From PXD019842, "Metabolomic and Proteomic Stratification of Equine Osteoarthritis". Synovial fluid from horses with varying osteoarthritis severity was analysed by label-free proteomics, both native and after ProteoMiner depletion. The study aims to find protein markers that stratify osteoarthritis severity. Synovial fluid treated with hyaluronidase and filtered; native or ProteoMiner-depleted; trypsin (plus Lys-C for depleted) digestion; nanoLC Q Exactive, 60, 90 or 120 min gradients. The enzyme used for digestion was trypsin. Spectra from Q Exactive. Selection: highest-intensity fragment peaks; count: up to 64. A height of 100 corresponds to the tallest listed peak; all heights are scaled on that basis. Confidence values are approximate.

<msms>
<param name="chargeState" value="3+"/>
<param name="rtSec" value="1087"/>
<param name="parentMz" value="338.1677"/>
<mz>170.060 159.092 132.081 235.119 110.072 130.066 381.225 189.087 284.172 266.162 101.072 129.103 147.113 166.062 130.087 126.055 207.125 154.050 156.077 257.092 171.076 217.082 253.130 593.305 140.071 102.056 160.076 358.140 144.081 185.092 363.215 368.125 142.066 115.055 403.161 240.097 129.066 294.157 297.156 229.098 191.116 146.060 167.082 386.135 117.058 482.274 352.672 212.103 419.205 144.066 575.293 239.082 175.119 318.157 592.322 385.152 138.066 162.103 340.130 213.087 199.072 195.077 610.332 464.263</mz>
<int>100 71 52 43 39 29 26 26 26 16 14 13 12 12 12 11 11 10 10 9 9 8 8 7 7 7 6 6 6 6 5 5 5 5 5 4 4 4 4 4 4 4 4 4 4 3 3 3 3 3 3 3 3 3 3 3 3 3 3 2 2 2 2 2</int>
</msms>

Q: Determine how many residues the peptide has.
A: Number of residues: 8.

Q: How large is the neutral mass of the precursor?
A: The expression (m/z − 1.00728) × 3 evaluates to 1011.481 Da.

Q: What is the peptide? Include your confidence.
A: WSEQTPHK (confidence 0.99)

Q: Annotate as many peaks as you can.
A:
101.072	Q immonium
102.056	E immonium
110.072	H immonium
129.103	y1-H2O+
130.087	y1-NH3+
147.113	y1+
159.092	W immonium
191.116	y3++
266.162	y2-H2O+
284.172	y2+
297.156	y5-NH3++
363.215	y3-H2O+
381.225	y3+
385.152	b3-H2O+
403.161	b3+
464.263	y4-H2O+
482.274	y4+
592.322	y5-H2O+
593.305	y5-NH3+
610.332	y5+

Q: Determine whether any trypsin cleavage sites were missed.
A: Zero.

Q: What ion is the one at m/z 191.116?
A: m/z 191.116 is identified as y3++, representing the last 3 residues (PHK), charge 2+.